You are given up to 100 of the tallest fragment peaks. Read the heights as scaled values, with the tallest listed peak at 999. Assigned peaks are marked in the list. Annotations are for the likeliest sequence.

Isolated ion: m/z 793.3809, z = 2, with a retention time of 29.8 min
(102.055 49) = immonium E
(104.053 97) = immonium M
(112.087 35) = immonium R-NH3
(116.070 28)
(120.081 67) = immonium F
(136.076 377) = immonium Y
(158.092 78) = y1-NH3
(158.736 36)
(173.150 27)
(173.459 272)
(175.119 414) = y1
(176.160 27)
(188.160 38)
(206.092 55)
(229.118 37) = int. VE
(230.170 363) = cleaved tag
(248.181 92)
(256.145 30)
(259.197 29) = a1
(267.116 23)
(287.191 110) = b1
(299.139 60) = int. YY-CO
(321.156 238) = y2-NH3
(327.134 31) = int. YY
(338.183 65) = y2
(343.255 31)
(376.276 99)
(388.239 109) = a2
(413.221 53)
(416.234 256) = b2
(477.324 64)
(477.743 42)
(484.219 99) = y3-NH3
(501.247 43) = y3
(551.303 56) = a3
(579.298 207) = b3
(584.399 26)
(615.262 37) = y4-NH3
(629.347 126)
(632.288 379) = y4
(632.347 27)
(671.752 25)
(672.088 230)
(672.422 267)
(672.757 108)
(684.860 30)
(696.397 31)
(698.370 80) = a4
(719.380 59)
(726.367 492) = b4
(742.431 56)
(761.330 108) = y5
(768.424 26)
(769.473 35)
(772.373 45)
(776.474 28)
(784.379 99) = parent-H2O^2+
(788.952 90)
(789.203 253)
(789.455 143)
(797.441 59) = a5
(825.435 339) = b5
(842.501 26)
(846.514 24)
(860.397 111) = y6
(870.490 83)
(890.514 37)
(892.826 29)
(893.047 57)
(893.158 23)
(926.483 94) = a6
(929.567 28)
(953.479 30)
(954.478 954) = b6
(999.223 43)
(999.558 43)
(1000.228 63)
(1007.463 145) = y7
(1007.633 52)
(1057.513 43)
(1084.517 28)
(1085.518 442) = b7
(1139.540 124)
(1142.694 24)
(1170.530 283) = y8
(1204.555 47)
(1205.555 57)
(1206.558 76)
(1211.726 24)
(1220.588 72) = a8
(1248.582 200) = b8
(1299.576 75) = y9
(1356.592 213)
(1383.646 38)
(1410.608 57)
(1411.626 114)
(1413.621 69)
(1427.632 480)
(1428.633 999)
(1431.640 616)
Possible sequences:
  [TMT6plex]-GEYFVEMYYR (very strong, 99%)
Chemical formula: C72[13C]4H105N14[15N]O20S; Share of listed intensity explained: 53%; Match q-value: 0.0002; Neutral mass: 1584.747 Da

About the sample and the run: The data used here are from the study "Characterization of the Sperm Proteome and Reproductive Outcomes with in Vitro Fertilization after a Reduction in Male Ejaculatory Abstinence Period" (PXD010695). The biological material was derived from Homo sapiens. Sample conditions: material: sperm from semen; clinical group: normal. Digestion: trypsin. Acquisition: HCD on Orbitrap Fusion.